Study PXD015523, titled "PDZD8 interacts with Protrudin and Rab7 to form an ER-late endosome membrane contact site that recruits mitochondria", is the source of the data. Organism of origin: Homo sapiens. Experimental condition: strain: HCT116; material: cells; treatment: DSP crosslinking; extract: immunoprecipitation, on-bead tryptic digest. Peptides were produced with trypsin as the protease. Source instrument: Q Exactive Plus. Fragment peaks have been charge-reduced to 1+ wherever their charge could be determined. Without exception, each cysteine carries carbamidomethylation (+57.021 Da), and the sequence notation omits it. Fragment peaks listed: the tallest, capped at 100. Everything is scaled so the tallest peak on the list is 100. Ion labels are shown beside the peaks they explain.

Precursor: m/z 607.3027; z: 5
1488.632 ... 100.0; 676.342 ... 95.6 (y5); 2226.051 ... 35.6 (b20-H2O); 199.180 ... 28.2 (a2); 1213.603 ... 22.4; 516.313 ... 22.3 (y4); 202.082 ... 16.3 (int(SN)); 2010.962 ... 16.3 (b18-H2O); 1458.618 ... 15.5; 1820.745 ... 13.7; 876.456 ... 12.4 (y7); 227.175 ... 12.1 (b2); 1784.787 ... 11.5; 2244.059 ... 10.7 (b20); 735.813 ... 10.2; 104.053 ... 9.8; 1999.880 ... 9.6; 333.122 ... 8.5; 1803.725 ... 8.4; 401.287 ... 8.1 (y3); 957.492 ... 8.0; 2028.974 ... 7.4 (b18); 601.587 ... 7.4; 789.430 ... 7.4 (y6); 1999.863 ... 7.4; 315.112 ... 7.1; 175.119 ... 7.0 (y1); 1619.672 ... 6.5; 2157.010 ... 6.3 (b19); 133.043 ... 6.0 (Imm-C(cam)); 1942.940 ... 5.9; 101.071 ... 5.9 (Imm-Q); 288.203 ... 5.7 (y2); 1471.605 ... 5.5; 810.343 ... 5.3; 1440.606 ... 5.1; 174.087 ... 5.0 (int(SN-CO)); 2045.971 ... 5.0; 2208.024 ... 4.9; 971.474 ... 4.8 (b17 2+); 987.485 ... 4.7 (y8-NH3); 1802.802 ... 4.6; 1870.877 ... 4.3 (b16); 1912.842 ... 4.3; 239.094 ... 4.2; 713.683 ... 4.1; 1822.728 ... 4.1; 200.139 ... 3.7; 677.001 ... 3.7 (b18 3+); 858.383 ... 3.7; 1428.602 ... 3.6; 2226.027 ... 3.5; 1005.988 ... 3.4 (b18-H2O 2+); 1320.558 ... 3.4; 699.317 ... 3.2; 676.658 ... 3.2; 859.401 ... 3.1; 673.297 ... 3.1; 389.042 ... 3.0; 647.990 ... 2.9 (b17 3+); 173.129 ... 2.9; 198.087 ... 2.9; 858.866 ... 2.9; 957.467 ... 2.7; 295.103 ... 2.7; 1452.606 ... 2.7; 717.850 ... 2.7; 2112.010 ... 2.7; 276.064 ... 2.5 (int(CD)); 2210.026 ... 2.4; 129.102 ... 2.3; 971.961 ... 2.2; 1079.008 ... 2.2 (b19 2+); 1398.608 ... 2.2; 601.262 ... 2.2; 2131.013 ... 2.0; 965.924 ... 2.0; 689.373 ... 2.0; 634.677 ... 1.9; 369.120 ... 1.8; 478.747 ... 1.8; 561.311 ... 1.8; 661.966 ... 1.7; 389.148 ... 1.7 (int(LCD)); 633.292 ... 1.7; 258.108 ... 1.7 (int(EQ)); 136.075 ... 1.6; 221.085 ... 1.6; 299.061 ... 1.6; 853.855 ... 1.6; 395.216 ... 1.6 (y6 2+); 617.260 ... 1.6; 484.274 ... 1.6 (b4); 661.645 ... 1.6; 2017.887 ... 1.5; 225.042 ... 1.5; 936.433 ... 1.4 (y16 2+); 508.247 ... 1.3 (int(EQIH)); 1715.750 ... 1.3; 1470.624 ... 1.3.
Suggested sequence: LIEQIHPSKDENQHSNASQSLCDIIR
Reliability: secure
Mods: only the fixed ones; Chemical formula: C126H206N40O45S; Intensity explained: 47%; Backbone bonds with an ion: 13 of 25; Protein's organism: Homo sapiens; Order taken from the database: E3-Q4, I5-D10, E11-N16